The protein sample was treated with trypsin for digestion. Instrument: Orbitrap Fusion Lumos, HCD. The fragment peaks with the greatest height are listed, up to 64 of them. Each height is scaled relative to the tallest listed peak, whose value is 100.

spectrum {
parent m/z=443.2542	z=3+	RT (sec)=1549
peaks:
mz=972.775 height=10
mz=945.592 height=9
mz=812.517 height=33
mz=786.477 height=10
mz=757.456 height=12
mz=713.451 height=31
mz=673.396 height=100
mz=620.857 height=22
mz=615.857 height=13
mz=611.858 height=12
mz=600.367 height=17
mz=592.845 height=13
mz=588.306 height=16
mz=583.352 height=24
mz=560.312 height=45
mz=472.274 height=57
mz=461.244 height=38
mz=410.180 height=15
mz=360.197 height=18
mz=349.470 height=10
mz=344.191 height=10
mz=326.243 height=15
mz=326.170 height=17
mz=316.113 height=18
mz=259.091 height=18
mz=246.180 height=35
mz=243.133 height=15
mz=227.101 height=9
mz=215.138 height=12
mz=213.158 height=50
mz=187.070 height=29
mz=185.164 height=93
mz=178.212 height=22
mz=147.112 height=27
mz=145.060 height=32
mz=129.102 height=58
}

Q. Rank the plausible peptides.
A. SGEEIVLKPEVK, 99%

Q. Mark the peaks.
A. y1-H2O at 129.10, b2 at 145.06, y1 at 147.11, y2 at 246.18, internal GEE at 316.11, internal PEV at 326.17, internal IVL at 326.24, y4 at 472.27, y5 at 600.37, y11-H2O^2+ at 611.86, y11^2+ at 620.86, y6 at 713.45, y7 at 812.52

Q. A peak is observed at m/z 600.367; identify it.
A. m/z 600.367 represents y5, namely the last 5 residues (KPEVK), charge 1+.

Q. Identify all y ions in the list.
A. y1, y2, y4, y5, y6, y7 and y11.

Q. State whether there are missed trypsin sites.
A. Count: 0.